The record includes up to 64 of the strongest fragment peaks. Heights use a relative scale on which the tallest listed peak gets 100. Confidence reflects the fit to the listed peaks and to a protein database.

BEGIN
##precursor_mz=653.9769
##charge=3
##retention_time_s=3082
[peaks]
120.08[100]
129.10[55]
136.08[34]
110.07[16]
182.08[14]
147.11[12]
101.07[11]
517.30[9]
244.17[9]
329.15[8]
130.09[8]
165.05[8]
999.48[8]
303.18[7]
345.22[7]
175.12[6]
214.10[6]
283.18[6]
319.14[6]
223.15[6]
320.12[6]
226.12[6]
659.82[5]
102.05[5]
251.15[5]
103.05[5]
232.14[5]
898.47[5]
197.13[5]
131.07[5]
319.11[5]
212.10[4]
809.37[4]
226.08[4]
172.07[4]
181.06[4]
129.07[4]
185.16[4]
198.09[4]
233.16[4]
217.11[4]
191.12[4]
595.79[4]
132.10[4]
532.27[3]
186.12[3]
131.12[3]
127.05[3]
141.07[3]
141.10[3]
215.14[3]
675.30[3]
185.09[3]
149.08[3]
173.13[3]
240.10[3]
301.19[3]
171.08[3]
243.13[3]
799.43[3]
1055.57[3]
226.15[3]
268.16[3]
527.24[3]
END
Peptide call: none found
Measured neutral mass: 1958.909 Da

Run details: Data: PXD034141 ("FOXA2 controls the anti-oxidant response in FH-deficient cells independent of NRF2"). Sample source (organism): Mus musculus. Sample details: strain: Fh1-/- clone 1 cell line; material: cells; genotype: Fh1 knockout; treatment: normal IgG pull-down; time: 48 hours culture; extract: RIME immunoprecipitation, on-bead tryptic digest. The enzyme used for digestion was trypsin. Fragmentation by HCD; spectra measured on Q Exactive HF.